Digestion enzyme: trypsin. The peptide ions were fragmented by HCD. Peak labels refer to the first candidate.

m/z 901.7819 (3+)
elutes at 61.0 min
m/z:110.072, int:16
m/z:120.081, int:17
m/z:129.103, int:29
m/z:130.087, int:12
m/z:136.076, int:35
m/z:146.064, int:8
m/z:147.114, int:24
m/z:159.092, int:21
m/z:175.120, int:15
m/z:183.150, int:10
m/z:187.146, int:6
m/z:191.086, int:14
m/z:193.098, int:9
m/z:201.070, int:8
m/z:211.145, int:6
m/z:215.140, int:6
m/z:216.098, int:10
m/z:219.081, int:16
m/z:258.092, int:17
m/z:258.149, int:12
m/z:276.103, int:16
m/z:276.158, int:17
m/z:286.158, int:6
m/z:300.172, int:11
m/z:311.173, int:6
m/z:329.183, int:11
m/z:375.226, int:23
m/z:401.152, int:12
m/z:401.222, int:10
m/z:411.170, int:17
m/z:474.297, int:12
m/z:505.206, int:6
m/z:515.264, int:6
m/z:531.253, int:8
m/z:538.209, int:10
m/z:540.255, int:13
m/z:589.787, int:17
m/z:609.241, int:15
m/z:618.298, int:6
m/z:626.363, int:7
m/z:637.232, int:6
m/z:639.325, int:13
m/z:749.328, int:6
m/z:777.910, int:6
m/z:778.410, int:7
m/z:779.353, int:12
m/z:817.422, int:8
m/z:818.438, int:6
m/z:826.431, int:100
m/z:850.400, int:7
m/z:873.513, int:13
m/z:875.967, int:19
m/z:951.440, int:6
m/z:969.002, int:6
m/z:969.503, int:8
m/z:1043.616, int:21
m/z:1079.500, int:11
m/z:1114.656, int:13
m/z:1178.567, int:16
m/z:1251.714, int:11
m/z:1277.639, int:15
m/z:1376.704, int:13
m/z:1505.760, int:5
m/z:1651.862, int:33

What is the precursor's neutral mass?
A neutral mass of 2702.324 Da follows from (m/z − 1.00728) × 3.

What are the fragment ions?
147.11: y1+, 276.16: y2+, 375.23: y3+, 474.30: y4+, 873.51: y8+, 1043.62: y10+, 1114.66: y11+, 1251.71: y12+, 626.36: y12++, 777.91: y15++, 1651.86: y16+, 826.43: y16++, 875.97: y17++, 969.00: y18++, 219.08: b2+, 276.10: b3+, 951.44: b18++, 129.10: y1-H2O+, 130.09: y1-NH3+, 258.15: y2-H2O+, 817.42: y16-H2O++, 1277.64: y24-H2O++, 201.07: b2-H2O+, 258.09: b3-H2O+, 637.23: b6-NH3+, 749.33: b7-H2O+, 191.09: a2+, 187.15: int. TL-CO, 215.14: int. TL, 216.10: int. NT, 286.16: int. WV, 300.17: int. LW, 311.17: int. NTL-H2O, 329.18: int. NTL, 401.15: int. PGMD, 401.22: int. TLW, 515.26: int. NTLW, 538.21: int. PGMDH, 110.07: imm(H), 136.08: imm(Y), 159.09: imm(W), 778.41: y15++ M+1, 969.50: y18++ M+1

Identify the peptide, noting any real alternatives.
MSGYNTLWVPGMDHAGIATQVVVEK [almost certain]

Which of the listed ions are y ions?
y1, y2, y3, y4, y8, y10, y11, y12, y15, y16, y17 and y18.

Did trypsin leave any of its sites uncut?
Count: 0.